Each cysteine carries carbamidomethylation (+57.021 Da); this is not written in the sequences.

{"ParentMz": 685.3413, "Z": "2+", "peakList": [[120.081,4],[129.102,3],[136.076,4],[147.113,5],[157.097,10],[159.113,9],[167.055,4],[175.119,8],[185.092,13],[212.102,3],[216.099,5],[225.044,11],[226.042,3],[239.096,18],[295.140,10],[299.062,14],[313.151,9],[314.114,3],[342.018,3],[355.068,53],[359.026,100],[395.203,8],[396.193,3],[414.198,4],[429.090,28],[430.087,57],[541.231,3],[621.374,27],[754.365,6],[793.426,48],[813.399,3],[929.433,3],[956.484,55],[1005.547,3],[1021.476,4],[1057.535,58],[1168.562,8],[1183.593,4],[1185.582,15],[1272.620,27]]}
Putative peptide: PSQTYGDLLGYR, probability 99%
Modifications: none; Mass error: +0.5 ppm; Bond coverage: 8 of 11; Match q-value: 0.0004
Fragment assignments: 175.119 y1 | 395.203 y3 | 621.374 y5 | 793.426 y7 | 956.484 y8 | 1057.535 y9 | 1185.582 y10 | 1272.620 y11 | 185.092 b2 | 313.151 b3 | 414.198 b4 | 1168.562 y10-NH3 | 295.140 b3-H2O | 396.193 b4-H2O | 157.097 a2 | 216.099 internal-SQ | 136.076 Y immonium

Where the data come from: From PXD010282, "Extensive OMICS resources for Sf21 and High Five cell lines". The study covers Spodoptera frugiperda and Trichoplusia ni. The sample: strain: High Five; material: cells; extract: tryptic peptides, high pH reversed-phase prefractionated; method: MaxQuant Andromeda peak list, HCD FTMS. The peptides result from digestion with trypsin. These are deconvoluted peaks, so an ion of higher charge, the precursor included, can appear at its 1+ m/z.